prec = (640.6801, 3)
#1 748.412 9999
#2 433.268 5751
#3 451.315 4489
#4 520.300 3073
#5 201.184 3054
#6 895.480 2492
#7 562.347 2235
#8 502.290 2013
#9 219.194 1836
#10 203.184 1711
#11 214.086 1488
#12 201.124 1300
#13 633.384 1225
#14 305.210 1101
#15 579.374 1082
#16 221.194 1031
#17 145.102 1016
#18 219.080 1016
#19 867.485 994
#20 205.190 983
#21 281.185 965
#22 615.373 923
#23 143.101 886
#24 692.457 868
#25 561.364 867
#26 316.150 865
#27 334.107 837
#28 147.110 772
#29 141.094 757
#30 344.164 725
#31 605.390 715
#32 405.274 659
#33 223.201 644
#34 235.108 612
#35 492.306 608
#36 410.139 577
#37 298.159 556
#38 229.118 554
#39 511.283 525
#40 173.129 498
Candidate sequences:
  [iTRAQ8plex]-QSIDFM[Oxidation]ADLQK[iTRAQ8plex] (confidence 99%)
Modifications: an iTRAQ 8-plex tag on the N-terminus, oxidation on M6 and an iTRAQ 8-plex tag on K11
Formula: C70[13C]14H138N20[15N]2O26S
Calculated monoisotopic mass: 1919.0284 Da
Share of listed intensity explained: 72%
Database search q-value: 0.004
Order taken from the database: M6-D8
Matched peaks:
y1 451.315
y2 579.374
y3 692.457
b1 433.268
b2 520.300
b3 633.384
b4 748.412
b5 895.480
y2-H2O 561.364
y2-NH3 562.347
b2-H2O 502.290
b3-H2O 615.373
a1 405.274
a2 492.306
a3 605.390
a5 867.485
int. SI-CO 173.129
int. SI 201.124
int. M[Oxidation]A 219.080
int. ID 229.118
int. SID 316.150
int. M[Oxidation]AD 334.107
int. DFM[Oxidation] 410.139
tag ion 305.210

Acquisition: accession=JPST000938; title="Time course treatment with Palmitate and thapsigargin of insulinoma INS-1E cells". Organism(s): Rattus rattus. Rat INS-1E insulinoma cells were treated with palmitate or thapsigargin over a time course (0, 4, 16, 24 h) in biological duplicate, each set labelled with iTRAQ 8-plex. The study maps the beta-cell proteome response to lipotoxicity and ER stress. Conditions of this sample: material: INS-1E insulinoma cells; strain: INS-1E. Protease used: trypsin. MS/MS on LTQ Orbitrap Velos, fragmentation by HCD.